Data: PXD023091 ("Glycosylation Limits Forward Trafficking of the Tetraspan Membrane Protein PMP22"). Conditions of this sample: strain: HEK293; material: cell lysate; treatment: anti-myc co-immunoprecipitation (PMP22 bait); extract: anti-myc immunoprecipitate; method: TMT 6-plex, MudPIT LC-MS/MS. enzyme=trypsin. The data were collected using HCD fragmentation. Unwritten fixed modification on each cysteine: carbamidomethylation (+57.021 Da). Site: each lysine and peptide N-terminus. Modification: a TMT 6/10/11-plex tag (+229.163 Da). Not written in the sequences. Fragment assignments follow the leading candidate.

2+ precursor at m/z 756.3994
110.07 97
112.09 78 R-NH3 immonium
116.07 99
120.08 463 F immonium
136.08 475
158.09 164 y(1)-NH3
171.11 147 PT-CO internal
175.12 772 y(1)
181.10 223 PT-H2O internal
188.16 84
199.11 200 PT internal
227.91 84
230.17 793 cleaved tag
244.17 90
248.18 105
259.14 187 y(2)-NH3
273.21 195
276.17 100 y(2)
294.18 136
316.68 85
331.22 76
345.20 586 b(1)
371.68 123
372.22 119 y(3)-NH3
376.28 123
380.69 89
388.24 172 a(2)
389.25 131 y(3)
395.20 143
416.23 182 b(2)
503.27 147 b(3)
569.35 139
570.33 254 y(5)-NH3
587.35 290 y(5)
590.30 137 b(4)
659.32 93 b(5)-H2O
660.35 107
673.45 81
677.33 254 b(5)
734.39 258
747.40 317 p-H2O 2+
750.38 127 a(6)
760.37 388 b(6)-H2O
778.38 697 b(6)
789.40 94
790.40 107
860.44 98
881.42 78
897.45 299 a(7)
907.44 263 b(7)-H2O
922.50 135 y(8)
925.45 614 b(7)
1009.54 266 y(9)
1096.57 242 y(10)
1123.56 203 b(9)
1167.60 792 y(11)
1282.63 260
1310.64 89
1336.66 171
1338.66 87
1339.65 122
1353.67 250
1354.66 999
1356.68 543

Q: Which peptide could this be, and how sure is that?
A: DASSSTFPTLTR
Probability correct: 99%
Other possibilities: nothing close

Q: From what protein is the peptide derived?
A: Fanconi anemia group D2 protein (FANCD2, Q9BXW9), residues 1217 to 1228.

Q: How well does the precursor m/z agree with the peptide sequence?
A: Referenced to the computed m/z of 756.3988, the error is +0.8 ppm.